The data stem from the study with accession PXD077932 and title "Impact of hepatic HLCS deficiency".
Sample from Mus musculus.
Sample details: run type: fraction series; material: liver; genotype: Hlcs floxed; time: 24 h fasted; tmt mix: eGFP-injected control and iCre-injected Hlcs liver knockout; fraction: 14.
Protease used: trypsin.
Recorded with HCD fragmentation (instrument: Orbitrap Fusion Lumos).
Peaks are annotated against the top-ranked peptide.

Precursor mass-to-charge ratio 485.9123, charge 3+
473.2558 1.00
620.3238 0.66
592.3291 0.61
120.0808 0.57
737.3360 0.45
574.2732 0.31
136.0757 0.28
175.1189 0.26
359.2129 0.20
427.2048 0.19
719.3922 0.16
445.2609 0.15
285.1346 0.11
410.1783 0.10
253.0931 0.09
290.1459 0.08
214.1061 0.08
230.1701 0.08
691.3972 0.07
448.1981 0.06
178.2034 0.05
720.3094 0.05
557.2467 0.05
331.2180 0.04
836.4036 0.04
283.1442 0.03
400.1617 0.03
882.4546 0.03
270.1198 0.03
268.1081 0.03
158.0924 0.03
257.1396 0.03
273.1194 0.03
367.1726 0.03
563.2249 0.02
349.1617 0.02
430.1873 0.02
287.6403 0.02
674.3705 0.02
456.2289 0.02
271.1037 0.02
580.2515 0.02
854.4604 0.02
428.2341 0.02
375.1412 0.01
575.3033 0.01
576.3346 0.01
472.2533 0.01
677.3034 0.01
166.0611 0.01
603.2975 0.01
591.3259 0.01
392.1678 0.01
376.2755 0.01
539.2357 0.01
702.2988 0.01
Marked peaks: 120.0808 [Imm-F]; 136.0757 [Imm-Y]; 158.0924 [y1-NH3]; 175.1189 [y1]; 214.1061 [y3++]; 230.1701 [tag ion]; 253.0931 [internal HD]; 257.1396 [internal FH-CO]; 273.1194 [y2-NH3]; 285.1346 [internal FH]; 287.6403 [y4++]; 290.1459 [y2]; 331.2180 [a1]; 359.2129 [b1]; 400.1617 [internal FHD]; 410.1783 [y3-NH3]; 427.2048 [y3]; 445.2609 [a2]; 448.1981 [internal YFH]; 456.2289 [b2-NH3]; 473.2558 [b2]; 557.2467 [y4-NH3]; 563.2249 [internal YFHD]; 574.2732 [y4]; 592.3291 [a3]; 603.2975 [b3-NH3]; 620.3238 [b3]; 691.3972 [a4]; 719.3922 [b4]; 720.3094 [y5-NH3]; 737.3360 [y5]; 836.4036 [y6]; 854.4604 [a5]; 882.4546 [b5]
Shortlist:
1) [TMT6plex]-ENFVYFHDR - 0.99
Chemical formula: C65[13C]4H95N16[15N]O18; Monoisotopic mass: 1454.7146 Da; Intensity explained: 93%; Cleavages seen: 8 of 8; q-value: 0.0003; Protein match: Long-chain fatty acid transport protein 2 (Slc27a2, O35488); Species: Mus musculus; Observed mass: 1454.715 Da; Order not shown by the fragments: none